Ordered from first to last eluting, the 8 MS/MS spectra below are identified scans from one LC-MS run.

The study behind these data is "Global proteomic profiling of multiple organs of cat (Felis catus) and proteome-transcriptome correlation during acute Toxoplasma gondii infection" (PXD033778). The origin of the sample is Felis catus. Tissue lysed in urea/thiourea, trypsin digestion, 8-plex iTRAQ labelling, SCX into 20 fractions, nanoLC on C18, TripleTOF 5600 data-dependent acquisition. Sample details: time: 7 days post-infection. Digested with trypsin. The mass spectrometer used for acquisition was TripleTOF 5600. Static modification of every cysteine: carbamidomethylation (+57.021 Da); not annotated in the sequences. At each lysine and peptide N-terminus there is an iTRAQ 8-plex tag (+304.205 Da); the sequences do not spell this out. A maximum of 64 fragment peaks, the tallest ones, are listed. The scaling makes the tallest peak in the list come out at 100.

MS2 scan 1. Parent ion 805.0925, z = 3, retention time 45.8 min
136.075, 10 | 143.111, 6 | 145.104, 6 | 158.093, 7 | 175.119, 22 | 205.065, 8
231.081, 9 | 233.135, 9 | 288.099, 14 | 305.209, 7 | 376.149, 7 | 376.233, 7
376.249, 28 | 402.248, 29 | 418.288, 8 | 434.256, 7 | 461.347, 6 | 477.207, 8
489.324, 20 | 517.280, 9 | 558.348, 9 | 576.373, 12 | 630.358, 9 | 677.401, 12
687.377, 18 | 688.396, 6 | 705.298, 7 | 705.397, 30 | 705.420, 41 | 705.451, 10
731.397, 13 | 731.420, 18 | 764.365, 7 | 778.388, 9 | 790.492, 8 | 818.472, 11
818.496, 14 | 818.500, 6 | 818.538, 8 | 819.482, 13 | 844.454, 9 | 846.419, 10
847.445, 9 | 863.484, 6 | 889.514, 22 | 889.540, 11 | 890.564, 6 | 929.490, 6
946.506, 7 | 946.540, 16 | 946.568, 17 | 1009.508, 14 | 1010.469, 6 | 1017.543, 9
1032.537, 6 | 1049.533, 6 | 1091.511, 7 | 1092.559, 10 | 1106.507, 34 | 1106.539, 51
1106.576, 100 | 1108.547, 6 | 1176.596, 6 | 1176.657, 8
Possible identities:
#1 ALSEIAGM[+15.9949]TLPYDTLDQVR | 99%
PTMs: oxidation on M8
Molecular formula: C98[13C]7H173N26[15N]O35S
Intensity explained: 38%
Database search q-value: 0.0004
Neutral mass: 2412.256 Da
Peak identities: 136.075 imm(Y), 158.093 y(1)-NH3, 175.119 y(1), 376.149 internal-PYD, 376.249 b(1), 402.248 y(3), 461.347 a(2), 489.324 b(2), 517.280 y(4), 558.348 b(3)-H2O, 576.373 b(3), 630.358 y(5), 705.397 b(4), 731.397 y(6), 818.496 b(5), 846.419 y(7), 889.540 b(6), 946.540 b(7), 1009.508 y(8), 1106.539 y(9)

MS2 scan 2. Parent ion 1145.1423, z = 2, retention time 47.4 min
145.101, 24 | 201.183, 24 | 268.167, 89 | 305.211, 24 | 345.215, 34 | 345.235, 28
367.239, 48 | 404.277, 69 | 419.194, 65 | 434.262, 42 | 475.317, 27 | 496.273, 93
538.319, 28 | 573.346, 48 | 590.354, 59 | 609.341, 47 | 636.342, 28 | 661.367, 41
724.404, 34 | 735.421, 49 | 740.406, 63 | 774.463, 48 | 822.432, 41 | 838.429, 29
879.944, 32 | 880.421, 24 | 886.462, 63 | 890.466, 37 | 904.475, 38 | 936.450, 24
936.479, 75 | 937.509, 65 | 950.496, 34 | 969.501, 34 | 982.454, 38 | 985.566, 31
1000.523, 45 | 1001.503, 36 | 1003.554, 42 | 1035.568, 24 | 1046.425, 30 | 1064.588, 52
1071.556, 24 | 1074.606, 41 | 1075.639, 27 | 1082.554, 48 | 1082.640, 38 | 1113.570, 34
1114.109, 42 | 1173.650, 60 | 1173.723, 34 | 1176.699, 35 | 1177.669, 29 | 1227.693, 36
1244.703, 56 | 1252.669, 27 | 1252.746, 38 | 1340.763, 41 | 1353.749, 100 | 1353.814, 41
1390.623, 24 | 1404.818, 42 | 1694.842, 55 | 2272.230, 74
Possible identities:
#1 ETTVSQLLINPTDLDIGR | 90%
PTMs: only the fixed ones
Molecular formula: C92[13C]7H169N26[15N]O34
Intensity explained: 16%
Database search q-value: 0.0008
Neutral mass: 2288.270 Da
Peak identities: 305.211 intact tag, 434.262 b(1), 573.346 y(5), 636.342 b(3), 661.367 y(12)-H2O 2+, 735.421 b(4), 886.462 y(8), 950.496 b(6), 1000.523 y(9), 1113.570 y(10), 1176.699 b(8)

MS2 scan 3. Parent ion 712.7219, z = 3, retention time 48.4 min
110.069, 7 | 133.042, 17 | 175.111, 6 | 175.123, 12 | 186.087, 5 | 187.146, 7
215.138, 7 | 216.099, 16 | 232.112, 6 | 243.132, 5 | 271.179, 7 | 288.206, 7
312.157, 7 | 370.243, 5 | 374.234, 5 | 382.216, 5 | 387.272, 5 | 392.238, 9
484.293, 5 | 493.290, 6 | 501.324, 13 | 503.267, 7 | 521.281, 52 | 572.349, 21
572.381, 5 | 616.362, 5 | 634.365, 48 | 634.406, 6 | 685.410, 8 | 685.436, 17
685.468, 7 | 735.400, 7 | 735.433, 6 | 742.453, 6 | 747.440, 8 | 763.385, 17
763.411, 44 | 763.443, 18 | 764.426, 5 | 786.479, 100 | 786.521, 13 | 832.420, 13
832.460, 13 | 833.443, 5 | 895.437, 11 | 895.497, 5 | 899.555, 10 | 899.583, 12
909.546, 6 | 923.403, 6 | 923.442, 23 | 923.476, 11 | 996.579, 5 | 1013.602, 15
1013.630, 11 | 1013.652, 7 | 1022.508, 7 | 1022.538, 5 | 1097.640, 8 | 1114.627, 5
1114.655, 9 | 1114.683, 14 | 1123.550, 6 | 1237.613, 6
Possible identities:
#1 SELECVTNITLANVIR | 99%
PTMs: only the fixed ones
Molecular formula: C84[13C]7H158N25[15N]O30S
Intensity explained: 63%
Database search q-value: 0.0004
Neutral mass: 2135.144 Da
Peak identities: 133.042 imm(C(cam)), 186.087 internal-AN, 215.138 internal-IT, 216.099 internal-TN, 243.132 internal-EL, 271.179 y(2)-NH3, 288.206 y(2), 370.243 y(3)-NH3, 387.272 y(3), 392.238 b(1), 484.293 y(4)-NH3, 493.290 a(2), 501.324 y(4), 503.267 b(2)-H2O, 521.281 b(2), 572.349 y(5), 616.362 b(3)-H2O, 634.365 b(3), 685.436 y(6), 763.411 b(4), 786.479 y(7), 899.555 y(8), 923.442 b(5), 996.579 y(9)-NH3, 1013.602 y(9), 1022.508 b(6), 1097.640 y(10)-NH3, 1114.655 y(10), 1123.550 b(7), 1237.613 b(8)

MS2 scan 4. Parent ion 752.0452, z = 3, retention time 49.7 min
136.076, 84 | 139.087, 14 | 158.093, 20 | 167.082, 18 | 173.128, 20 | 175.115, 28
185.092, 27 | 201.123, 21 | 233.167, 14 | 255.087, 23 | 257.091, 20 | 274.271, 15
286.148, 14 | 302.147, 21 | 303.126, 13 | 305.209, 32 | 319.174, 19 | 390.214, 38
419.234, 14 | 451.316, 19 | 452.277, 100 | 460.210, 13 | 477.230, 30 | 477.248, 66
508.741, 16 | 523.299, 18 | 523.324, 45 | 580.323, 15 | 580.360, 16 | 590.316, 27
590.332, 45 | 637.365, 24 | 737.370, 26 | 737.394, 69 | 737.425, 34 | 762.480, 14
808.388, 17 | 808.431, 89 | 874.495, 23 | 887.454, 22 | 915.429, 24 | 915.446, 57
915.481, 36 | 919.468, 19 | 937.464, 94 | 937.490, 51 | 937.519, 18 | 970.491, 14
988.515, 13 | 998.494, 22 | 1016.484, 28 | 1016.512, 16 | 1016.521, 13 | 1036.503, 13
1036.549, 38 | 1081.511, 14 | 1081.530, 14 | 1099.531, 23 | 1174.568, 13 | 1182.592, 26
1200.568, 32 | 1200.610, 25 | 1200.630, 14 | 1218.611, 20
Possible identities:
#1 FAGGDYTTTVEAFISASGR | 99%
PTMs: only the fixed ones
Molecular formula: C93[13C]7H152N25[15N]O33
Intensity explained: 55%
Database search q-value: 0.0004
Neutral mass: 2253.114 Da
Peak identities: 136.076 imm(Y), 158.093 y(1)-NH3, 201.123 internal-TV, 302.147 y(3)-NH3, 319.174 y(3), 390.214 y(4), 419.234 internal-AFIS, 452.277 b(1), 460.210 y(5)-NH3, 477.248 y(5), 523.324 b(2), 590.332 y(6), 637.365 b(4), 737.394 y(7), 808.431 y(8), 915.446 b(6), 919.468 y(9)-H2O, 937.464 y(9), 988.515 a(7), 998.494 b(7)-H2O, 1016.512 b(7), 1036.549 y(10), 1099.531 b(8)-H2O, 1200.568 b(9)-H2O, 1218.611 b(9)

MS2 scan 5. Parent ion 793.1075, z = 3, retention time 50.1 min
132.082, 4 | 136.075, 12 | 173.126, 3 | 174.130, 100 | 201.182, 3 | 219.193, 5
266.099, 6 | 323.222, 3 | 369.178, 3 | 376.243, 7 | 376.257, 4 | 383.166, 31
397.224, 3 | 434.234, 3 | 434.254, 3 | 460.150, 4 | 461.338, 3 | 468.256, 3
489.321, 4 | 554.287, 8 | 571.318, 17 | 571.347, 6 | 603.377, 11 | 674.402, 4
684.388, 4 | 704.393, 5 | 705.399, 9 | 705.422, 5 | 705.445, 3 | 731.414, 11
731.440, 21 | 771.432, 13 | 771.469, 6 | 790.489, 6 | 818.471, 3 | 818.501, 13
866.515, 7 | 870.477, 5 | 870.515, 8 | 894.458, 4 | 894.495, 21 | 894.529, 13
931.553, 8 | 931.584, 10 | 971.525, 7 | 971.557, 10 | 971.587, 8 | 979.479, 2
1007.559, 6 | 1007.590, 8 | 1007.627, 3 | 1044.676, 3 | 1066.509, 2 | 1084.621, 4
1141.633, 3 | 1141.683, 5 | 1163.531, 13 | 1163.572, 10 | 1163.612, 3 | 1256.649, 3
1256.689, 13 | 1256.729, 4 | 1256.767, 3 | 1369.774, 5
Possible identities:
#1 EITGLLLAVPSCDISLTDR | 90%
PTMs: only the fixed ones
Molecular formula: C96[13C]7H177N26[15N]O34S
Intensity explained: 10%
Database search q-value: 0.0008
Neutral mass: 2376.301 Da
Peak identities: 434.254 b(1), 704.393 y(6), 705.399 b(4), 818.501 b(5), 931.584 b(6), 1044.676 b(7), 1163.531 y(10)

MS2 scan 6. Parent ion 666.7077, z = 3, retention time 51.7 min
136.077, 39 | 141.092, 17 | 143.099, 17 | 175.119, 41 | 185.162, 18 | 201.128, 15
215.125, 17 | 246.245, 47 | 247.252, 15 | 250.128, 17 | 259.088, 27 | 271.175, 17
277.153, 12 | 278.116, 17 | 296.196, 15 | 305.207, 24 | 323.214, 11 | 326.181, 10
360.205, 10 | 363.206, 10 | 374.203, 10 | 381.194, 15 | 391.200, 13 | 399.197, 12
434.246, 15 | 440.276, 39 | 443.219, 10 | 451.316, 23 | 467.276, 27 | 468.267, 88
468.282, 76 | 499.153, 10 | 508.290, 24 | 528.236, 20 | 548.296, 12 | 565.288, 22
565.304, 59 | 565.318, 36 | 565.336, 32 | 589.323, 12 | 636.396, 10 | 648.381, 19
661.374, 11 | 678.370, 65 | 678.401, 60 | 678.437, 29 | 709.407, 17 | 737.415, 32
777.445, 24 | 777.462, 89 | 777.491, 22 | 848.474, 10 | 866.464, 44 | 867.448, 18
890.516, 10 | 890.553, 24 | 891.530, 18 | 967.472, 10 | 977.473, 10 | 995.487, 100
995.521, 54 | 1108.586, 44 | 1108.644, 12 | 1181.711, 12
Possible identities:
#1 YPTAEEILVLGGYLR | 99%
PTMs: only the fixed ones
Molecular formula: C86[13C]7H148N21[15N]O26
Intensity explained: 49%
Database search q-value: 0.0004
Neutral mass: 1997.101 Da
Peak identities: 136.077 imm(Y), 175.119 y(1), 271.175 y(2)-NH3, 277.153 internal-YL, 278.116 internal-GGY, 391.200 internal-LGGY, 434.246 y(3)-NH3, 440.276 a(1), 443.219 internal-AEEI, 468.282 b(1), 508.290 y(4), 528.236 internal-PTAEE, 565.304 y(5), 565.336 b(2), 661.374 y(6)-NH3, 678.401 y(6), 737.415 b(4), 777.462 y(7), 866.464 b(5), 890.553 y(8), 977.473 b(6)-H2O, 995.487 b(6), 1108.586 b(7)

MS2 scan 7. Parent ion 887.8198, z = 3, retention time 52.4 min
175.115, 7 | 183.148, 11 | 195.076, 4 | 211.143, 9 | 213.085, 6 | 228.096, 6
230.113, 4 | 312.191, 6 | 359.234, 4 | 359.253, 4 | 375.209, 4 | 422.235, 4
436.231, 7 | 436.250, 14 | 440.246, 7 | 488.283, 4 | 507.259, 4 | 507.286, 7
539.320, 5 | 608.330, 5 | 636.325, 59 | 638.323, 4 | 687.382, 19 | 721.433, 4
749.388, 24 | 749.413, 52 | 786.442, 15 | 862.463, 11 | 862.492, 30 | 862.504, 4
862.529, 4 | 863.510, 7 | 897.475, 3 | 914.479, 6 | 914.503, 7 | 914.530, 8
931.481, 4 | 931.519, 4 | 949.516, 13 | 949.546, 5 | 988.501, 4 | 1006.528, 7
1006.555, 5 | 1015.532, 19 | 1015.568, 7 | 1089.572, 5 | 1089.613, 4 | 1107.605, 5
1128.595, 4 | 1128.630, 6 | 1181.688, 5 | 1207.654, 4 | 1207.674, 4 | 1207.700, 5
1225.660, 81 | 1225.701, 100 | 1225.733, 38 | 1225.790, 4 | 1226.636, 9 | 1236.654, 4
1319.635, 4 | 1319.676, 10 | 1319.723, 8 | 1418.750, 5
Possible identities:
#1 MAEILSGTETVPLTQVAQEALR | 99%
PTMs: only the fixed ones
Molecular formula: C108[13C]7H197N30[15N]O38S
Intensity explained: 52%
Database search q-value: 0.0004
Neutral mass: 2660.438 Da
Peak identities: 183.148 internal-PL-CO, 211.143 internal-PL, 230.113 internal-TQ, 312.191 internal-PLT, 359.234 y(3), 436.250 b(1), 488.283 y(4), 507.286 b(2), 539.320 internal-PLTQV, 608.330 a(3), 636.325 b(3), 687.382 y(6), 749.413 b(4), 786.442 y(7), 862.504 b(5), 897.475 y(8)-NH3, 914.503 y(8), 931.519 b(6)-H2O, 949.546 b(6), 1006.555 b(7), 1015.568 y(9), 1089.572 b(8)-H2O, 1107.605 b(8), 1128.630 y(10), 1207.674 y(11)-H2O, 1225.701 y(11), 1236.654 b(9), 1319.676 b(10)-H2O, 1418.750 b(11)-H2O

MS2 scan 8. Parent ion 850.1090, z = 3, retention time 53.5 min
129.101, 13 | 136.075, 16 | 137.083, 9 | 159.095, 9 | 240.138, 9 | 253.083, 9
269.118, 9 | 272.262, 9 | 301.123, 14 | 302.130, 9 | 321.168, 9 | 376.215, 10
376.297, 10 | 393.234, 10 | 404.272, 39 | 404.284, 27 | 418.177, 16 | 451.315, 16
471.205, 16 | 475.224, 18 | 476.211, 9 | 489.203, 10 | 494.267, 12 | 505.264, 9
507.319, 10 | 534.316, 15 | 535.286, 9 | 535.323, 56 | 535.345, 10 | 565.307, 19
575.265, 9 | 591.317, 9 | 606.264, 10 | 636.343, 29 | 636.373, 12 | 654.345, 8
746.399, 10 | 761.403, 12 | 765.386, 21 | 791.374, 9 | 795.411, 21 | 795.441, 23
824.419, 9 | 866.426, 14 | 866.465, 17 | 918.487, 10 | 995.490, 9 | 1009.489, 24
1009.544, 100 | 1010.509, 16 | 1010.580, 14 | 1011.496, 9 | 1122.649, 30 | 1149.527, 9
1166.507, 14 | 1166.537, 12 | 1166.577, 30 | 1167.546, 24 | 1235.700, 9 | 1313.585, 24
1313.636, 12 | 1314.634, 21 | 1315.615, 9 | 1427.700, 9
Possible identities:
#1 VMPYVDILFGNETEAATFAR | 99%
PTMs: only the fixed ones
Molecular formula: C109[13C]7H178N27[15N]O34S
Intensity explained: 39%
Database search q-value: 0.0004
Neutral mass: 2547.305 Da
Peak identities: 136.075 imm(Y), 404.284 b(1), 494.267 y(4), 507.319 a(2), 535.323 b(2), 565.307 y(5), 575.265 y(11)-NH3 2+, 636.343 y(6), 761.403 y(14)-H2O 2+, 765.386 y(7), 795.441 b(4), 866.426 y(8), 995.490 y(9), 1009.544 b(6), 1149.527 y(11)-NH3, 1166.537 y(11), 1235.700 b(8), 1313.636 y(12)